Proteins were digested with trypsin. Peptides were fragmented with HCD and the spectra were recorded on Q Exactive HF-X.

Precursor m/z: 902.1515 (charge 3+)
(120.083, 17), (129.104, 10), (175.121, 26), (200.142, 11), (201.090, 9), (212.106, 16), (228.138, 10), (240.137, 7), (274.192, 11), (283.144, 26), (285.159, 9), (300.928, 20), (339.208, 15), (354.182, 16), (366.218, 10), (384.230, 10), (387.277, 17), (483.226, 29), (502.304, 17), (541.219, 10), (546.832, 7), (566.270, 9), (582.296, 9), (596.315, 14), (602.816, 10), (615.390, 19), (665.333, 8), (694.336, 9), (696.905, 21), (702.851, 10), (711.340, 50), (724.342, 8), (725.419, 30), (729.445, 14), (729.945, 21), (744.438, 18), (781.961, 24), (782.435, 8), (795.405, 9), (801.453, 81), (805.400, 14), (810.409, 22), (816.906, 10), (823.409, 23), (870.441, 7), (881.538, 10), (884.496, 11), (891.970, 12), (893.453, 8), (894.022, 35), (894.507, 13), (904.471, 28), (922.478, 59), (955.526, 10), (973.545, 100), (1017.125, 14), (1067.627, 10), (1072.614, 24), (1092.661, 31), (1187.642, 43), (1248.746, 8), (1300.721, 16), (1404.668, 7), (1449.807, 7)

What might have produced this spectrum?
EKGFDFVVPNAAELDVATGELDIVR
Confidence: probable
Runners-up: -

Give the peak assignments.
120.083 = imm. F; 175.121 = y1; 201.090 = internal AE; 212.106 = internal PN; 240.137 = b2-H2O; 274.192 = y2; 283.144 = internal PNA; 354.182 = internal PNAA; 387.277 = y3; 483.226 = internal PNAAE; 502.304 = y4; 596.315 = internal PNAAEL; 602.816 = b11^2+; 615.390 = y5; 694.336 = b13-NH3^2+; 702.851 = b13^2+; 724.342 = b6; 744.438 = y6; 801.453 = y7; 805.400 = b7-H2O; 816.906 = b15^2+; 823.409 = b7; 884.496 = y8-H2O; 891.970 = y17^2+; 893.453 = b17-NH3^2+; 904.471 = b8-H2O; 922.478 = b8; 955.526 = y9-H2O; 973.545 = y9; 1072.614 = y10; 1187.642 = y11; 1300.721 = y12

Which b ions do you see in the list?
b6, b7, b8, b11, b13 and b15.

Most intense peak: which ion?
m/z 973.545 represents y9, namely the last 9 residues (ATGELDIVR), charge 1+.

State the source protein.
Ribosome hibernation promoting factor (raiA, A0AAW9K517, Carnobacterium maltaromaticum), residues 102 to 126.

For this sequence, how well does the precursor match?
Calculation gives m/z 902.1325, hence an error of +21.1 ppm.